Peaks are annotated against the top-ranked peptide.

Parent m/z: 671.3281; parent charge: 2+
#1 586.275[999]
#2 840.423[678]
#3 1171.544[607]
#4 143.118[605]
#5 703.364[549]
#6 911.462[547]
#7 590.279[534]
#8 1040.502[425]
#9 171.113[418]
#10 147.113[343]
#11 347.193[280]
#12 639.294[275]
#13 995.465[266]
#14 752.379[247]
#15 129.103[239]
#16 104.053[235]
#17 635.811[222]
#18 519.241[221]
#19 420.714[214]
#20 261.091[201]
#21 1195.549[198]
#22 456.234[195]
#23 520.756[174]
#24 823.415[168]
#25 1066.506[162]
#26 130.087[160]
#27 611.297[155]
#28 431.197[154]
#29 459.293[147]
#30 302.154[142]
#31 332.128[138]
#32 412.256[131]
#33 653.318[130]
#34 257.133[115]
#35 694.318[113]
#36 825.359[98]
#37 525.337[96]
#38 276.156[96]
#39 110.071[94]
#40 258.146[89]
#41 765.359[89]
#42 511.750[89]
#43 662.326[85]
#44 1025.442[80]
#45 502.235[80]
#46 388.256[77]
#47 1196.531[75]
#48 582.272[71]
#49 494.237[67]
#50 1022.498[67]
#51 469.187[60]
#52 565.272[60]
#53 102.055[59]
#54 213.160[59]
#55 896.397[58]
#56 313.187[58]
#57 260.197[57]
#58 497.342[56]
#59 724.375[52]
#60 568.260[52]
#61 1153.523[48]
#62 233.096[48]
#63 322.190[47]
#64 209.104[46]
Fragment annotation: 102.055 [imm(E)] | 104.053 [imm(M)] | 110.071 [imm(H)] | 129.103 [y1-H2O] | 130.087 [y1-NH3] | 143.118 [a2] | 147.113 [y1] | 171.113 [b2] | 209.104 [internal AH] | 233.096 [internal ME-CO] | 258.146 [y2-H2O] | 261.091 [internal ME] | 276.156 [y2] | 302.154 [b3] | 322.190 [internal AHL] | 332.128 [internal MEA] | 347.193 [y3] | 420.714 [y8^2+] | 431.197 [b4] | 456.234 [y9^2+] | 469.187 [internal MEAH] | 502.235 [b5] | 511.750 [y10-H2O^2+] | 519.241 [y5] | 520.756 [y10^2+] | 586.275 [y11^2+] | 590.279 [y6] | 611.297 [a6] | 635.811 [y12^2+] | 639.294 [b6] | 662.326 [parent-H2O^2+] | 703.364 [y7] | 752.379 [b7] | 823.415 [b8] | 840.423 [y8] | 911.462 [y9] | 995.465 [b10] | 1022.498 [y10-H2O] | 1040.502 [y10] | 1066.506 [b11] | 1153.523 [y11-H2O] | 1171.544 [y11] | 1195.549 [b12]
Interpretation: AVMEAHLAGDAEK
Probability correct: 99%
Theoretical neutral mass: 1340.6395 Da
Error: +1.6 ppm
Explained intensity: 86%
Taxon: Methanococcus maripaludis

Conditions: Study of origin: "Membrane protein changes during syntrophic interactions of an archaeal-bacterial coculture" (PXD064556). Species in the dataset: Nitratidesulfovibrio vulgaris str. Hildenborough and Methanococcus maripaludis S2. Experimental condition: treatment: monoculture; material: whole cells; medium: CCMA medium, anaerobic, 37 °C; time: stationary phase. The peptides come from proteins digested with trypsin. Instrument: Orbitrap Exploris 480; fragmentation: HCD.